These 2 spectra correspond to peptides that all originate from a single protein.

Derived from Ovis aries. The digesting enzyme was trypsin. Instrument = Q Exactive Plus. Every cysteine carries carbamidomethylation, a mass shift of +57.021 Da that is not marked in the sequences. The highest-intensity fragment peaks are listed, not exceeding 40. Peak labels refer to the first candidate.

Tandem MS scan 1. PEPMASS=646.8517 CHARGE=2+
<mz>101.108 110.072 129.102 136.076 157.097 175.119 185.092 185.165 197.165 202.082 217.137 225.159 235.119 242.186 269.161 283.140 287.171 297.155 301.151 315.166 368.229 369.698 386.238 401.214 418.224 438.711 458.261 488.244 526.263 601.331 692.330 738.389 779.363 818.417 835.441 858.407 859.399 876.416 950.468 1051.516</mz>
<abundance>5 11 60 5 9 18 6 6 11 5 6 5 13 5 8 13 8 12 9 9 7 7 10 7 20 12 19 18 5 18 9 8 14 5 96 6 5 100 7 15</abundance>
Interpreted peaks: {"a1": 101.11, "immonium H": 110.07, "int. SP-CO": 157.10, "y1": 175.12, "int. SP": 185.09, "b2-NH3": 225.16, "int. PH": 235.12, "b2": 242.19, "y6++": 369.70, "y3": 401.21, "y7++": 418.22, "b4": 458.26, "y4": 488.24, "y9++": 526.26, "y5": 601.33, "y6": 738.39, "y7-NH3": 818.42, "y7": 835.44, "y8": 950.47, "y9": 1051.52}
Interpretation: KITDPHLSPER, 99%

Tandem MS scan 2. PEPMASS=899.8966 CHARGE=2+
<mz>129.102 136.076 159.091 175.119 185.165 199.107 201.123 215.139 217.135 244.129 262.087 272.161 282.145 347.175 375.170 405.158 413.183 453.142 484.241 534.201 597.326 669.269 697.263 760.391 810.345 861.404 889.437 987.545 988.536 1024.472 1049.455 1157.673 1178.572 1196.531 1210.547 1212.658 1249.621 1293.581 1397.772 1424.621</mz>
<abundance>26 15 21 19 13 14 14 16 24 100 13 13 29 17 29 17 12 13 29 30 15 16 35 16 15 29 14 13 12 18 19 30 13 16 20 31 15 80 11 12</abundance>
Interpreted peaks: {"y1-H2O": 129.10, "immonium Y": 136.08, "b3": 244.13, "a4": 347.18, "b4": 375.17, "int. PFC": 405.16, "int. CEY": 453.14, "y4": 484.24, "int. PFCE": 534.20, "y5": 597.33, "int. PFCEY": 697.26, "y6": 760.39, "int. PFCEYI": 810.35, "y7": 889.44, "y8": 1049.46, "y9": 1196.53, "y10": 1293.58, "y11": 1424.62}
Interpretation: SGVMMPFCEYISSYK, 99%

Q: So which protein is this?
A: Inactive ribonuclease-like protein 9 (JEQ12_017984, A0A836D054).

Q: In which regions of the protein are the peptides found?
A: KITDPHLSPER (318-328), SGVMMPFCEYISSYK (434-448).

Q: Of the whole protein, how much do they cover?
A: 26 of 476 residues, which is 5%.